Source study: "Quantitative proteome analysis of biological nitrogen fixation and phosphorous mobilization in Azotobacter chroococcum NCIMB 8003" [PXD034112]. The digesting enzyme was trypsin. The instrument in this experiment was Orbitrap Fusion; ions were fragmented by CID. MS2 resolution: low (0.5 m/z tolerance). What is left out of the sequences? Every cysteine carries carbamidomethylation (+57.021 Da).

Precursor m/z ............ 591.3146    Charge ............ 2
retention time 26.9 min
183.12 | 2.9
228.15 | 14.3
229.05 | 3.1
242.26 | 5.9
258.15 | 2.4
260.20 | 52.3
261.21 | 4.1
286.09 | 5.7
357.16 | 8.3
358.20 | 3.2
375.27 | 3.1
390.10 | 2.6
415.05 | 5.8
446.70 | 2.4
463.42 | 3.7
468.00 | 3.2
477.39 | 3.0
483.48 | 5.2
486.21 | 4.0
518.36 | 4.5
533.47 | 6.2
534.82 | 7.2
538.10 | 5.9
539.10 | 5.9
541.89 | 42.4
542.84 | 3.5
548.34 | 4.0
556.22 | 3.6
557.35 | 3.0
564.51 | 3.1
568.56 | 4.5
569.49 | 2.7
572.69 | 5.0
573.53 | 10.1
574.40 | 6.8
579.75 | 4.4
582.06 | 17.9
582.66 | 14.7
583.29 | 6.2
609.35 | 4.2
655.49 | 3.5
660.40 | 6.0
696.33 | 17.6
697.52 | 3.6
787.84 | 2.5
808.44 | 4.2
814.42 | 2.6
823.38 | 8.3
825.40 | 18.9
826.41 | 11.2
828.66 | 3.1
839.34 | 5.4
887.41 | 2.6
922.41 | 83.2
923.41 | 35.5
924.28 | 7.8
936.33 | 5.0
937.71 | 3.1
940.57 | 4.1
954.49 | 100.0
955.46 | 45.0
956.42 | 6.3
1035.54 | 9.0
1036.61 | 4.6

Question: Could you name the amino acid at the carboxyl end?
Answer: K (lysine).

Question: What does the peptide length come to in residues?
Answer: 10 residues.

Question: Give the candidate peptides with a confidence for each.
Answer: VKEESYADIK
Assignment confidence: 99%
Lower-ranked matches: none close

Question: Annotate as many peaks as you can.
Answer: 228.15 -> b2 | 242.26 -> y2-H2O | 260.20 -> y2 | 357.16 -> b3 | 375.27 -> y3 | 486.21 -> b4 | 541.89 -> y9(2+) | 556.22 -> b5-NH3 | 582.06 -> parent-H2O(2+) | 609.35 -> y5 | 696.33 -> y6 | 697.52 -> y6 isotope | 808.44 -> y7-NH3 | 825.40 -> y7 | 826.41 -> y7 isotope | 922.41 -> b8 | 923.41 -> b8 isotope | 954.49 -> y8 | 955.46 -> y8 isotope | 1035.54 -> b9 | 1036.61 -> b9 isotope